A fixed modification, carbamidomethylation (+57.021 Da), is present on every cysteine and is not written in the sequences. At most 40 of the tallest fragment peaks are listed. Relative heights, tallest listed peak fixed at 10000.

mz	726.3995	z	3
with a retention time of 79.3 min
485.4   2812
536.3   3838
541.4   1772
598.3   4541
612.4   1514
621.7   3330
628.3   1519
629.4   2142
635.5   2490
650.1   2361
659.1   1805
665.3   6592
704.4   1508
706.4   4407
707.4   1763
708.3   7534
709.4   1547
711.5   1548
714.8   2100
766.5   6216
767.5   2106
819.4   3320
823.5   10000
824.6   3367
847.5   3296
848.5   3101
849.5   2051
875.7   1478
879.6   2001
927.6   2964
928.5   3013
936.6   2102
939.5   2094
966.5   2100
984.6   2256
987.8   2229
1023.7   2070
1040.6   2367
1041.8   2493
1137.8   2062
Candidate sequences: no peptide assigned
Observed mass: 2176.177 Da

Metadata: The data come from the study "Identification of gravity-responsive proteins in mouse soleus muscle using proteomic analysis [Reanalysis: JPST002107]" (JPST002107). The origin of the sample is Mus musculus. Sample conditions: strain: C57BL/6J; material: soleus muscle; treatment: spaceflight. The proteins had been digested by trypsin. Data acquired on LTQ Orbitrap Elite. Fragment tolerance: 0.5 m/z.